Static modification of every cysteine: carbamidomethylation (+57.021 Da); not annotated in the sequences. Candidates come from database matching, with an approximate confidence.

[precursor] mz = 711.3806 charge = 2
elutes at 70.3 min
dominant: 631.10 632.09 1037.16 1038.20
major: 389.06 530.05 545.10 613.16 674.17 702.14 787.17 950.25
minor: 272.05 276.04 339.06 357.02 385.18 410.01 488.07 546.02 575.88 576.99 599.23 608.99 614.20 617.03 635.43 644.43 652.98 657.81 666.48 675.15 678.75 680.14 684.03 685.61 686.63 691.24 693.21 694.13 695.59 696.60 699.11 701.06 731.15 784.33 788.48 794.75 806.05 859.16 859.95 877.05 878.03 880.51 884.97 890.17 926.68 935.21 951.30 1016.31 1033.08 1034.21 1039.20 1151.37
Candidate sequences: {"EAAISYLEGVIEK": "very high, 99%"}
Molecular formula: C64H104N14O22; Calculated mass: 1420.7450 Da; Error: +1.2 ppm; Bond coverage: 9 of 12; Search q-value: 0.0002; Stretches of unproven order: E1-A3, E12-K13
Labelled peaks: b3+ (272.05); y2+ (276.04); a4+ (357.02); b4+ or y7-H2O++ (385.18); y3+ (389.06); y4+ (488.07); y5+ (545.10); y5+ 13C (546.02); y10++ (575.88); b6-H2O+ (617.03); y6+ (674.17); y6+ 13C (675.15); precursor-H2O++ (702.14); b7-NH3+ (731.15); y7+ (787.17); b8-H2O+ (859.16); b8+ (877.05); y8+ (950.25); y8+ 13C (951.30); y9+ (1037.16); y9+ 13C (1038.20)

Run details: Proteins were proteolysed with trypsin. Fragmentation type: CID. The fragment scans are low resolution (about ±0.5 m/z).